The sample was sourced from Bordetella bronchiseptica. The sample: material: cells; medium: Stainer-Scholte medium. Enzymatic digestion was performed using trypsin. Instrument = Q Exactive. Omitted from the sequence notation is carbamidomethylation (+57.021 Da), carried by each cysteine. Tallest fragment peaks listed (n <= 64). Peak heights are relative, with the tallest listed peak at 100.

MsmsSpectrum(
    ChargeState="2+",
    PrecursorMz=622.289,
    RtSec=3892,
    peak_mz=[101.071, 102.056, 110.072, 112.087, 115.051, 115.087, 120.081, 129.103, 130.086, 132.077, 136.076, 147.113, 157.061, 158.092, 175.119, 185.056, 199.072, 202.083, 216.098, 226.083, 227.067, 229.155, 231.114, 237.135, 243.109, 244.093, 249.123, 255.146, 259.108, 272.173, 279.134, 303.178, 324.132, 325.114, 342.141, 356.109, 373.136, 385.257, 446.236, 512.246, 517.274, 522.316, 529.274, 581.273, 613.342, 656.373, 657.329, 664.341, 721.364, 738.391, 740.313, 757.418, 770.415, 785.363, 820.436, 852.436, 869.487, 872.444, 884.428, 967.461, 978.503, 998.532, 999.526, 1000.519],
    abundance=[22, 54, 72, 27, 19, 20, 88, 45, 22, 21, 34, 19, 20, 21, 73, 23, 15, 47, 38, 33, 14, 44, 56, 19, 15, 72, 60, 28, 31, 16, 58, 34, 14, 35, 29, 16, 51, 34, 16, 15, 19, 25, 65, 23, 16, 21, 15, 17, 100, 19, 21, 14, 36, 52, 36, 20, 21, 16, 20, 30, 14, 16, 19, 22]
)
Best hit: SNGTVGFASTM(+15.99)R, 99%
PTMs: oxidation on M11; Molecular formula: C50H82N16O19S; Calculated monoisotopic mass: 1242.5663 Da; Share of listed intensity explained: 31%; Cleavages seen: 5 of 11; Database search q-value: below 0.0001; Protein match: DNA-directed RNA polymerase subunit beta' (rpoC, Q7WRD8); Position in protein: 954-965; Species: Bordetella bronchiseptica; Order taken from the database: S1-N2, G3-T4, G6-F7, A8-M11
Identified fragments: y_1 +R = 175.119; y_5 = 581.273; y_7 +GF = 785.363; y_8 +V = 884.428; b_2 +SN = 202.083; y_1-NH3 = 158.092; y_4-CH4SO = 446.236; y_5-CH4SO = 517.274; y_6-CH4SO = 664.341; y_7-CH4SO = 721.364; y_8-CH4SO = 820.436; y_9-H2O = 967.461; y_10-CH4SO = 978.503; b_2-NH3 = 185.056; b_4-H2O = 342.141; R-NH3 immonium = 112.087; F immonium = 120.081